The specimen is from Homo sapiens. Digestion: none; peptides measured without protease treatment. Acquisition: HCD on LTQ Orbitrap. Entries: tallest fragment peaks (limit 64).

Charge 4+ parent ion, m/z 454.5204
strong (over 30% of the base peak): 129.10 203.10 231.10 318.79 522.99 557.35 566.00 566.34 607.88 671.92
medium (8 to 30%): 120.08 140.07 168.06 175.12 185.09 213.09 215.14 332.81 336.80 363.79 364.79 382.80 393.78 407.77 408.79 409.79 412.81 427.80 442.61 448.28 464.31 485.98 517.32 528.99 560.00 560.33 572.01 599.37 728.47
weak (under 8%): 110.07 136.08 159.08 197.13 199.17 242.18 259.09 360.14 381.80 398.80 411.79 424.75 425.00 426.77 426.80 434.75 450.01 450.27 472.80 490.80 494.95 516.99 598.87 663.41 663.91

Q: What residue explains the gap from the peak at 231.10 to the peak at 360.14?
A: Gap of 129.04 observed, consistent with residue mass 129.04 for glutamate (E).

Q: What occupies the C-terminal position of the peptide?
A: Residue: arginine (R).

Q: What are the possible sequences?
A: TEELKTWIKRVQKR
Probability: 99%
Other contenders: none close

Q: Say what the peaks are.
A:
m/z 175.12: y1
m/z 407.77: y6++
m/z 464.31: y7++
m/z 557.35: y8++
m/z 607.88: y9++
m/z 671.92: y10++
m/z 448.28: y10+++
m/z 728.47: y11++
m/z 485.98: y11+++
m/z 528.99: y12+++
m/z 572.01: y13+++
m/z 231.10: b2
m/z 360.14: b3
m/z 598.87: y9-H2O++
m/z 599.37: y9-NH3++
m/z 663.41: y10-NH3++
m/z 213.09: b2-H2O
m/z 203.10: a2
m/z 450.01: precursor-H2O++++
m/z 242.18: int. LK
m/z 259.09: int. EE
m/z 450.27: precursor-H2O++++ M+1

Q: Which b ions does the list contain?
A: b2 and b3.

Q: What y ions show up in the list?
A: y1, y6, y7, y8, y9, y10, y11, y12 and y13.

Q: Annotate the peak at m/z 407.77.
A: Ion: y6++. m/z: 407.77. Corresponds to the last 6 residues (KRVQKR), charge 2+.

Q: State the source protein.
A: Reticulocalbin-1 (RCN1, Q15293), residues 101 to 114.